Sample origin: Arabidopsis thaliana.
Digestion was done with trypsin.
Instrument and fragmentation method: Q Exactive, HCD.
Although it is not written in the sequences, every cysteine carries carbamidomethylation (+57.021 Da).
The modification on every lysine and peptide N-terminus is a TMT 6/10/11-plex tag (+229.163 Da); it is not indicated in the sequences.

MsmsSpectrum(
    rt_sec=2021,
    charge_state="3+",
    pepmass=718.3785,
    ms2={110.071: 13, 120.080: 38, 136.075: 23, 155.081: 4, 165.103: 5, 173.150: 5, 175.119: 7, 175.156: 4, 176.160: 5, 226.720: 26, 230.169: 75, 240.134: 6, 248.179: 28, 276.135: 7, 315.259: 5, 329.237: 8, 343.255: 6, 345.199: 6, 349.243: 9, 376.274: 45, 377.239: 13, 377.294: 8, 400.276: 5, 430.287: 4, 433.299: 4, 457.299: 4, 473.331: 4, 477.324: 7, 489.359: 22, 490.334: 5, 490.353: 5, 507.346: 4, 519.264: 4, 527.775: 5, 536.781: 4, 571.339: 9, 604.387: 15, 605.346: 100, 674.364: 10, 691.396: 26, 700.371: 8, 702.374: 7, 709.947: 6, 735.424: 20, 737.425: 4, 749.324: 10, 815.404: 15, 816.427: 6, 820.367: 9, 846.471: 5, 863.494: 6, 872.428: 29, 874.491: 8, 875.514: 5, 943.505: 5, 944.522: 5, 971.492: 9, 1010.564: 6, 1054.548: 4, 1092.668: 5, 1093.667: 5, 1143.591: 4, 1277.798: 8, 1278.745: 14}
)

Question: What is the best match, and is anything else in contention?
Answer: VAGNEDGVTAFQMDIK
Match confidence: high, 99%
Not ruled out: -

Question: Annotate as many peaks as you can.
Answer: 120.080 = immonium F | 230.169 = intact tag | 329.237 = b1+ | 376.274 = y1+ | 400.276 = b2+ | 457.299 = b3+ | 489.359 = y2+ | 571.339 = b4+ | 604.387 = y3+ | 700.371 = b5+ | 735.424 = y4+ | 815.404 = b6+ | 846.471 = y5-NH3+ | 863.494 = y5+ | 872.428 = b7+ | 943.505 = a8+ | 944.522 = a8+ M+1 | 971.492 = b8+ | 1010.564 = y6+ | 1054.548 = b9-H2O+ | 1143.591 = b10+